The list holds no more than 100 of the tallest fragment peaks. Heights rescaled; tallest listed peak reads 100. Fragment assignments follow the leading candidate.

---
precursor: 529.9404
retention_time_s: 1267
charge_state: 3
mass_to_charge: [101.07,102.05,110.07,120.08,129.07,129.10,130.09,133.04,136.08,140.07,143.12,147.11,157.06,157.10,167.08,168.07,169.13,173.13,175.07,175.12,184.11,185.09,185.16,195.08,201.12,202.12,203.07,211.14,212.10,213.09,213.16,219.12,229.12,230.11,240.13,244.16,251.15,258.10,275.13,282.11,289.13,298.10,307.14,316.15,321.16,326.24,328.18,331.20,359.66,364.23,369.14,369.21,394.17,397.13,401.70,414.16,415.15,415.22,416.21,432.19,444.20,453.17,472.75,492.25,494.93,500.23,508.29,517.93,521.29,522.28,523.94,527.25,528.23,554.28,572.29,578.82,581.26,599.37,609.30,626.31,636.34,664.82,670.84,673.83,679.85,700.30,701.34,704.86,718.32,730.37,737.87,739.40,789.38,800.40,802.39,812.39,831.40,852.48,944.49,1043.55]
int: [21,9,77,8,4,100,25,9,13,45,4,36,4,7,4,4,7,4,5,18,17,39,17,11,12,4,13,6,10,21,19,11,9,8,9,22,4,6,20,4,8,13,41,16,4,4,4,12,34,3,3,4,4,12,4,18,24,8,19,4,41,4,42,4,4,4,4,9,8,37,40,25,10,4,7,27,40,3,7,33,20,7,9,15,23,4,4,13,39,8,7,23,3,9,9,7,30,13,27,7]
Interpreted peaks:
y1	147.11
y2	307.14
y3	444.20
y4	581.26
y5	718.32
y5++	359.66
y6	831.40
y6++	416.21
y7	944.49
y7++	472.75
y8	1043.55
y8++	522.28
y9++	578.82
y10++	636.34
y11++	679.85
y12++	730.37
b2	230.11
y1-H2O	129.10
y1-NH3	130.09
y2-H2O	289.13
y11-H2O++	670.84
b2-H2O	212.10
b2-NH3	213.09
b4-H2O	414.16
b4-NH3	415.15
b5-H2O	527.25
b5-NH3	528.23
b6-H2O	626.31
b7-H2O	739.40
b8-H2O	852.48
a1	101.07
a2	202.12
precursor-H2O+++	523.94
int SD-CO	175.07
int LV-CO	185.16
int DL-CO	201.12
int SD	203.07
int LV	213.16
int DL	229.12
int LH	251.15
int HH	275.13
int HC(cam)	298.10
int SDL	316.15
int LVL	326.24
int DLV	328.18
int LLH	364.23
int SDLV	415.22
H immonium	110.07
C(cam) immonium	133.04
Candidates, best first:
  QTSDLVLLHHHC(cam)K (99%)
Formula: C68H110N22O20S
Calculated mass: 1586.7987 Da
Explained intensity: 71%
Order taken from the database: none

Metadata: The sample under study is from Homo sapiens. Sample conditions: material: ejaculated spermatozoa. Digestion protease: trypsin. Fragmentation | HCD.